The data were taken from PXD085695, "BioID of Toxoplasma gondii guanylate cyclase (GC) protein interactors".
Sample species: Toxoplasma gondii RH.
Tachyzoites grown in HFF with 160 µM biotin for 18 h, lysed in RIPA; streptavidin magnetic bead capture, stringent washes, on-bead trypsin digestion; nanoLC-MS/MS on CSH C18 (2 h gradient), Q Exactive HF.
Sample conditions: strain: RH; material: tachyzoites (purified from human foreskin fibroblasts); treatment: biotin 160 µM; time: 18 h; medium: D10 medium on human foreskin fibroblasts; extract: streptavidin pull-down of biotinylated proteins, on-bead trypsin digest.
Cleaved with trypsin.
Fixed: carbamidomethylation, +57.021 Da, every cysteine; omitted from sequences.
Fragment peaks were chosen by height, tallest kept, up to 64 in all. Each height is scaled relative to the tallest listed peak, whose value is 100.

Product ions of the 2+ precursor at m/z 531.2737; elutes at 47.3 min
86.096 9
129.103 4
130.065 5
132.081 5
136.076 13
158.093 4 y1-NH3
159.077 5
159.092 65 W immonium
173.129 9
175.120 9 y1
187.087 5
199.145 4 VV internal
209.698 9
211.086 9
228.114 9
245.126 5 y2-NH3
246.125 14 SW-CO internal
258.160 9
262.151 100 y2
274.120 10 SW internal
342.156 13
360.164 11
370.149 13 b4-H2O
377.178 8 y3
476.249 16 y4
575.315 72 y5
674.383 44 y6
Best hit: GGSWVVVDSR
Estimated probability: 99%
Modifications: none | Bonds covered: 6 of 9 | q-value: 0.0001 | Protein: Acetyl-coA carboxylase (BN1205_071180, V4YZX5) | Order not fixed by the main ion series: G1-W4